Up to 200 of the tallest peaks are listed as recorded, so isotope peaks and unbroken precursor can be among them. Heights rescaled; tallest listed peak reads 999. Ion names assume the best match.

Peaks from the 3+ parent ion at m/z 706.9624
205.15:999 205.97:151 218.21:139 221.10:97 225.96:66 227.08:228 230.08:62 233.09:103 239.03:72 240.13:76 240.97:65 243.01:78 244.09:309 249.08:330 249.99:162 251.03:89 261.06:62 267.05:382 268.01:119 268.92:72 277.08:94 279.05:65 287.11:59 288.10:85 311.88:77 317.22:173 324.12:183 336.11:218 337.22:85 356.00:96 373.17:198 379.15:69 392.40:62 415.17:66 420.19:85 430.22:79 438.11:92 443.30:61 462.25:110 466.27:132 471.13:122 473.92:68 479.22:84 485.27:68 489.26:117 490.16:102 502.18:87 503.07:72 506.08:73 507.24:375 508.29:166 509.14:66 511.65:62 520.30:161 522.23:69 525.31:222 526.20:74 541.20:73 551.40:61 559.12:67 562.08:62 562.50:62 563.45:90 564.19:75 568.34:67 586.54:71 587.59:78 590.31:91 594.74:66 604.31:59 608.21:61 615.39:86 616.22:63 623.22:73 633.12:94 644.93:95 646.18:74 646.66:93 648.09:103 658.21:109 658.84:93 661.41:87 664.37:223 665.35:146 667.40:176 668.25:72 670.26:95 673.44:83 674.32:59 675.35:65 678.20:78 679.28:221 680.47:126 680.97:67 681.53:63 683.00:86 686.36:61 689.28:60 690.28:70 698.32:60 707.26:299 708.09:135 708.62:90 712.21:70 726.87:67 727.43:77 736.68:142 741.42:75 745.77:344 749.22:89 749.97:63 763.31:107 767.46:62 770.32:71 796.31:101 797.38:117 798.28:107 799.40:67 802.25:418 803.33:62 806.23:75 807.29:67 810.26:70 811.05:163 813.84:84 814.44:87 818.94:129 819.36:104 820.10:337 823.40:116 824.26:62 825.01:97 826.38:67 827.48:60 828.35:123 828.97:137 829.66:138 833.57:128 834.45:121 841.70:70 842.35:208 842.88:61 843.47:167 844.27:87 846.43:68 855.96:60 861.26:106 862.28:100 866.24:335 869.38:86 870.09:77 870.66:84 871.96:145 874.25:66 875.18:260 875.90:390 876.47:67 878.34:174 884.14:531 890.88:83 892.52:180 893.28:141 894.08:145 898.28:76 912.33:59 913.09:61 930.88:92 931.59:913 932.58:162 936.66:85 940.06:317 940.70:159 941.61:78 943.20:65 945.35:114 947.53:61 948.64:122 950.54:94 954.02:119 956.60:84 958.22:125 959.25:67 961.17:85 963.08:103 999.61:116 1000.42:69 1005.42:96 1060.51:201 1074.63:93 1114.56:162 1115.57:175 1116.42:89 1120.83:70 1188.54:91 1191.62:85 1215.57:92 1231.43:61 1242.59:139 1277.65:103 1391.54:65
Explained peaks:
| m/z | ion |
|---|---|
| 205.15 | y1 |
| 336.11 | y2 |
| 623.22 | y4 |
| 1114.56 | y8 |
| 267.05 | b2 |
| 324.12 | b3 |
| 438.11 | b4 |
| 679.28 | b7 |
| 842.35 | b8 |
| 1005.42 | b9 |
| 667.40 | b12(2+) |
| 892.52 | b15(2+) |
| 249.08 | b2-18 |
| 507.24 | b5-18 |
| 749.22 | y11(2+) or b13(2+) |
| 508.29 | b5-18 isotope |
| 680.47 | b7 isotope |
Proposed sequence: EHGNSPGYYDGRYWTMW (very strong, 99%)
PTMs: none
Precursor mass error: -1.7 ppm
Matched intensity: 17%
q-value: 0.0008
Taxon: Arabidopsis thaliana
Cleavage: one end was not made by the enzyme
Order taken from the database: E1-H2, S5-G7, D10-R12, W14-T15

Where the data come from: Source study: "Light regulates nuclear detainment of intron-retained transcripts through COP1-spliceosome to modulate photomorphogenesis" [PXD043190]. Taxonomy: Arabidopsis thaliana. Sample conditions: genotype: DCS5 overexpression (YFP tag); treatment: immunoprecipitation bait DCS5 (YFP tag). Digestion was done with trypsin. The measurements used Orbitrap Fusion as the mass spectrometer and HCD for fragmentation. The fragment scans are low resolution (about ±0.5 m/z).